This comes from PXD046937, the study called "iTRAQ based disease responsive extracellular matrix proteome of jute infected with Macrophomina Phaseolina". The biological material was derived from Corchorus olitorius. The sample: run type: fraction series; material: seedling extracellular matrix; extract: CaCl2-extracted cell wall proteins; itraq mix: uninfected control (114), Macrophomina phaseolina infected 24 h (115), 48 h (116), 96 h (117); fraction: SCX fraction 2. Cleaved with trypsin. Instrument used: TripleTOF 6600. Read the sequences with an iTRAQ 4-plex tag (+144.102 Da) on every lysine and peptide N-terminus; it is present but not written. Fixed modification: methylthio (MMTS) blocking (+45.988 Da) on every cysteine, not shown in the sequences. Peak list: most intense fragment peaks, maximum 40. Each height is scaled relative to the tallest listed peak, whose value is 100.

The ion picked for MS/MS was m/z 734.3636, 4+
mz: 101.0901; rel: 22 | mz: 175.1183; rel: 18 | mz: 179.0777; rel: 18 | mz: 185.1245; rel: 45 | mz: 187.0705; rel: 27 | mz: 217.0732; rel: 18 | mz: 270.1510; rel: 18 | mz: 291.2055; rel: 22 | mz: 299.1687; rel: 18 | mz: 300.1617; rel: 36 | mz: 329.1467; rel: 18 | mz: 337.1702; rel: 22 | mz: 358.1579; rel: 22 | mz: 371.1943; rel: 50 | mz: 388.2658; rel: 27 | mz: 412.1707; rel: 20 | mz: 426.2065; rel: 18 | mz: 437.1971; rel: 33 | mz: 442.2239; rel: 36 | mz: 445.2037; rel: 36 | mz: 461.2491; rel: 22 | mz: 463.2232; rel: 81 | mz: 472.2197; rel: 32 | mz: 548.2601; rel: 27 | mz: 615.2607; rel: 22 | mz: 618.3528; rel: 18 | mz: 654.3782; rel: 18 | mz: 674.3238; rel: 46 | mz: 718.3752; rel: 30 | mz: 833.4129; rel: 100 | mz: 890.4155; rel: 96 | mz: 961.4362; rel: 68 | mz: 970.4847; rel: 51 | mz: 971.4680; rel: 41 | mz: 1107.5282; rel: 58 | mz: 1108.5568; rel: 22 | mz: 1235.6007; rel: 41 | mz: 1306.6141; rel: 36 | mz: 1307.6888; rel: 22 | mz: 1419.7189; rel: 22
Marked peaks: 175.12: y(1) +R | 461.25: y(4) +GTQ | 718.38: y(7) +AVS | 833.41: y(8) +D | 970.48: y(9) +H | 1107.53: y(10) +H | 1235.60: y(11) +Q | 1306.61: y(12) +A | 1419.72: y(13) +I | 463.22: b(4) | 674.32: b(6) +PN | 961.44: b(9) +TDA | 187.07: internal DA | 329.15: internal SSGP | 371.19: internal DALA
Sequence: SSSGPNTDALADALAIAQHHDAVSGTQR, 90%
PTMs: only the fixed ones; Calculated monoisotopic mass: 2933.4349 Da; Intensity explained: 48%; Bonds covered: 12 of 27; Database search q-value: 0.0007; Residues whose order the peaks leave open: S1-G4, P5-N6, T7-A9, L10-A15, A22-S24, G25-Q27